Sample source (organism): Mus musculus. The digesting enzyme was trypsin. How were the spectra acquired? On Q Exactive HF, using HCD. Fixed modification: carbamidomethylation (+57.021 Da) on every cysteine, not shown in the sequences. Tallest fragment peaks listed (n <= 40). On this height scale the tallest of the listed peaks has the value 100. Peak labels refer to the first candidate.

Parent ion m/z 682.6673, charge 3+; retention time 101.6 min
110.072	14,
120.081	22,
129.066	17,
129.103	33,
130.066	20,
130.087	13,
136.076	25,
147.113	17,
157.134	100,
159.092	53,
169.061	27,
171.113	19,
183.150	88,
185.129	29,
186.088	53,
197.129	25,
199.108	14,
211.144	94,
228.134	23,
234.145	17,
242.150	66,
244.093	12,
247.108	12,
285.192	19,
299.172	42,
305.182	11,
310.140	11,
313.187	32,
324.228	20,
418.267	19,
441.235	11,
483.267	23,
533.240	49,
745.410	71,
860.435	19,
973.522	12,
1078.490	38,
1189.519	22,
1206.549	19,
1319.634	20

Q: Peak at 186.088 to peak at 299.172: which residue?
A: gap=113.084; residue=leucine or isoleucine (L/I); residue mass=113.084

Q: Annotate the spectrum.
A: 129.103 (y1-18); 130.087 (y1-17); 147.113 (y1); 159.092 (imm. W); 169.061 (b2-17); 186.088 (b2); 234.145 (y2); 299.172 (b3); 305.182 (y3); 418.267 (y4); 441.235 (internal-PTEL); 745.410 (y7); 860.435 (y8); 973.522 (y9)

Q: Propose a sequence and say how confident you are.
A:
  GQLGSSNDWQLDPTELASK, firm, 99%